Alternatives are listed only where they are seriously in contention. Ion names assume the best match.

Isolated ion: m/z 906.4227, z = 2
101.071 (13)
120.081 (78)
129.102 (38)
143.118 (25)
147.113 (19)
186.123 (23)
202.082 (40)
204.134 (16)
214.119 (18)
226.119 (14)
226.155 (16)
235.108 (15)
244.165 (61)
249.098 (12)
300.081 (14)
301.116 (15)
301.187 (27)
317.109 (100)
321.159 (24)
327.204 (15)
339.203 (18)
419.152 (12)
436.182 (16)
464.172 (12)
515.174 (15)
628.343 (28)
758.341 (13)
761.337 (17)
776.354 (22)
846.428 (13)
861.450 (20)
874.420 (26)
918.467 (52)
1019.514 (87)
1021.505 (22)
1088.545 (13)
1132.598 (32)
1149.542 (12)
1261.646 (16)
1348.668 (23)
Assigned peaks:
y1 147.113
y2 244.165
y7 861.450
y8 918.467
y9 1019.514
y10 1132.598
y11 1261.646
y12 1348.668
b2 202.082
b3 317.109
b4 464.172
y1-H2O 129.102
y2-H2O 226.155
b3-NH3 300.081
a4 436.182
int. FS 235.108
int. D(+57.02)Q 301.116
int. QLP 339.203
immonium Q 101.071
immonium F 120.081
Putative peptide: SNDFSEITGGFD(+57.02)QLPK (prob. 70%)

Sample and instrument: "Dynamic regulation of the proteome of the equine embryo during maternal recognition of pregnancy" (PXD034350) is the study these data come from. The sample was prepared from Equus caballus. Sample conditions: material: embryo (conceptus). Enzyme used for proteolysis: trypsin. Data were collected with HCD fragmentation on Q Exactive HF.